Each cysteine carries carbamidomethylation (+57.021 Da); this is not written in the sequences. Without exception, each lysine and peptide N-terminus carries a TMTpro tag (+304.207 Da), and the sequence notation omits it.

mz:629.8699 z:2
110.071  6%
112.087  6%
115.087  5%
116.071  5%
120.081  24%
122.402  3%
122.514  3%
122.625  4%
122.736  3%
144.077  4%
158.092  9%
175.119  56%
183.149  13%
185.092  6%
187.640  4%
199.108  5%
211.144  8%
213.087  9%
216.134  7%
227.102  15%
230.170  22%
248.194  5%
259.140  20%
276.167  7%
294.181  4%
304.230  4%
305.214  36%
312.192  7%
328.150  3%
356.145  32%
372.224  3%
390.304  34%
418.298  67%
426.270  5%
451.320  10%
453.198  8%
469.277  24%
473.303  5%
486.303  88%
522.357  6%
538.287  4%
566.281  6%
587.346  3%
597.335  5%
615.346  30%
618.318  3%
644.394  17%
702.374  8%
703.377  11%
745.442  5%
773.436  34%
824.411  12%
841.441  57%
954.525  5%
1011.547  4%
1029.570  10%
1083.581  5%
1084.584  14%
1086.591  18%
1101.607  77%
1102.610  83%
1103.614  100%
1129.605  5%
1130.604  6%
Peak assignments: 175.119 y1 +R | 276.167 y2 +T | 486.303 y4 +PI | 615.346 y5 +E | 841.441 y7 +PE | 418.298 b1 +L | 644.394 b3 +PE | 773.436 b4 +E | 158.092 y1-NH3 | 259.140 y2-NH3 | 372.224 y3-NH3 | 469.277 y4-NH3 | 597.335 y5-H2O | 824.411 y7-NH3 | 390.304 a1 | 745.442 a4 | 183.149 PI-CO internal | 199.108 PE-CO internal | 211.144 PI internal | 227.102 PE internal | 294.181 PIT-H2O internal | 312.192 PIT internal | 356.145 PEE internal | 453.198 PEEP internal | 566.281 PEEPI internal | 112.087 Imm-R-NH3 | 305.214 whole tag
Interpretation: LPEEPITR
Match probability: 99%
Not ruled out: none
PTMs: only the fixed ones
Mass error: -0.1 ppm
Bonds covered: 5 of 7
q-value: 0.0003
From protein: Large ribosomal subunit protein bL9m (MRPL9, Q9BYD2)
Location: 208-215
Order taken from the database: P2-E3, P5-I6

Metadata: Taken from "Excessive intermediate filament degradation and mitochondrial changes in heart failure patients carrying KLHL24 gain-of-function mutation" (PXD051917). Organism: Homo sapiens. The protein sample was treated with trypsin for digestion. Fragmentation: HCD; instrument: Orbitrap Exploris 480.